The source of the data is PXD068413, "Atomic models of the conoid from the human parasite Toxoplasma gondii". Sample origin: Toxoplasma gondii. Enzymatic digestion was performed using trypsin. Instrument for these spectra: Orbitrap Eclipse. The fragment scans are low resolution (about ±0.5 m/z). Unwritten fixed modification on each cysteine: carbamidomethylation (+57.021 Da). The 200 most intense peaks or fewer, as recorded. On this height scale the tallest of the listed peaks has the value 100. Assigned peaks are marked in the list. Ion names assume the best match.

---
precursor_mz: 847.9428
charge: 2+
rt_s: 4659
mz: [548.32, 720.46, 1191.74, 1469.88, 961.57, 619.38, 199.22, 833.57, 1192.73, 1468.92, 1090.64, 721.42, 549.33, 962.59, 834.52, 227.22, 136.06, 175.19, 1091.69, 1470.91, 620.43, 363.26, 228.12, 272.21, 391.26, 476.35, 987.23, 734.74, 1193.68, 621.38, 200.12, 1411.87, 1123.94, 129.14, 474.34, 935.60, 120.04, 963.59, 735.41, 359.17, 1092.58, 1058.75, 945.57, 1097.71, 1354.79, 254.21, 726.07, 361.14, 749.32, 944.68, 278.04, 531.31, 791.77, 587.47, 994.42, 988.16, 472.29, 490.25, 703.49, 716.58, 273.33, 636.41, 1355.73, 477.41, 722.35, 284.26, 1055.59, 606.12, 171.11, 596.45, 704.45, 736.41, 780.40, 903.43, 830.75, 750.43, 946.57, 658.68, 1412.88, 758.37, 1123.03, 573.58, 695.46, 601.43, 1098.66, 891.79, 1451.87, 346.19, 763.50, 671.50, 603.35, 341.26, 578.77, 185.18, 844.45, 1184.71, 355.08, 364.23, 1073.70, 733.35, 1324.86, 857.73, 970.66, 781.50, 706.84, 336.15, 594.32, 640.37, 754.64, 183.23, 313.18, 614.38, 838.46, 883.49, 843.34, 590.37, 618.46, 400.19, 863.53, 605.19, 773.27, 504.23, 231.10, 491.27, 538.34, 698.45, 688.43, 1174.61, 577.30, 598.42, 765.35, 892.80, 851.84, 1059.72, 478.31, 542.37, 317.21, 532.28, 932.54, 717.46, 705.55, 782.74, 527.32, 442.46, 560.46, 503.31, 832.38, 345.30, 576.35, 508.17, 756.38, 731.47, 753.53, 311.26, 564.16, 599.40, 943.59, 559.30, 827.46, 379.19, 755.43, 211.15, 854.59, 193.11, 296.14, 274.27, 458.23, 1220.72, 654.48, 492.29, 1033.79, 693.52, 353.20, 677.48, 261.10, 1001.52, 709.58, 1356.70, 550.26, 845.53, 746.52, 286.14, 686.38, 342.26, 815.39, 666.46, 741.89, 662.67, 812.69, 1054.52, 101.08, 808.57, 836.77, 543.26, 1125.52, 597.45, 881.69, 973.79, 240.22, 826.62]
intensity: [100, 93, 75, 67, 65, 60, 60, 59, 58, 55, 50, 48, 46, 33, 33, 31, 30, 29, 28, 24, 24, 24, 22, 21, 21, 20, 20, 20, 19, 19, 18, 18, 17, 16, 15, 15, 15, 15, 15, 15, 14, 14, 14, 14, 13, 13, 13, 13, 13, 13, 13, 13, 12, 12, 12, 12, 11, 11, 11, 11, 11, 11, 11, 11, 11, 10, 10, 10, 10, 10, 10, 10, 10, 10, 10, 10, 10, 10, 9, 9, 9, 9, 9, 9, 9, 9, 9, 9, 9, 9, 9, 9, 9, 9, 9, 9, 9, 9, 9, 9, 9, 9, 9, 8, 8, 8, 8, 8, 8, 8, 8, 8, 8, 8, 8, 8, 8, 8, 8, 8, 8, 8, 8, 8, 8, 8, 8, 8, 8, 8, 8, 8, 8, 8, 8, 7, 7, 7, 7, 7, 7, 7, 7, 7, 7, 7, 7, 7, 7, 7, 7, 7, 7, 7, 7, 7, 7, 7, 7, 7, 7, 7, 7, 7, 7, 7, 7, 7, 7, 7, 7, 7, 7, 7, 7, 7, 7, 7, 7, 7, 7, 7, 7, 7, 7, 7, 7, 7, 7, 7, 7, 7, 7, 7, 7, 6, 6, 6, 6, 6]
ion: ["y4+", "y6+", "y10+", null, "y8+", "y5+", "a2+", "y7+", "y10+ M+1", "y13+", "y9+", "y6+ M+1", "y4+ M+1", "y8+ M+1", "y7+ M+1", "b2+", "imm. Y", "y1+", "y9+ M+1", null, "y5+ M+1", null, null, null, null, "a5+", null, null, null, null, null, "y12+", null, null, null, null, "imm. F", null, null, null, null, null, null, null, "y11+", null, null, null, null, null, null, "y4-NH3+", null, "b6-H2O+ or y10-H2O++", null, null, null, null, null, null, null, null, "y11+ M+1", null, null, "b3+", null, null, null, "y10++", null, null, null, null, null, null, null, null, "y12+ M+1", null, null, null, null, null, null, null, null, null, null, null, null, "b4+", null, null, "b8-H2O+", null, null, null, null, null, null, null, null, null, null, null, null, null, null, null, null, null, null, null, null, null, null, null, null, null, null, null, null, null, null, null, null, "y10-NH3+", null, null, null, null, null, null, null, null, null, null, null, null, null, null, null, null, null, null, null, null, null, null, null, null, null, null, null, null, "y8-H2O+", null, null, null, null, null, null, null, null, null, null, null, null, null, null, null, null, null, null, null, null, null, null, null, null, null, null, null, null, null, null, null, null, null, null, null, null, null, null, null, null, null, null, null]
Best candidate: ILGGYTEQLTAPFER, secure, 99%
Mods: none | Molecular formula: C77H119N19O24 | Precursor error: +2.1 ppm | Intensity explained: 41% | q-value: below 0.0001 | Precursor neutral mass: 1693.871 Da | Order not shown by the fragments: P12-E14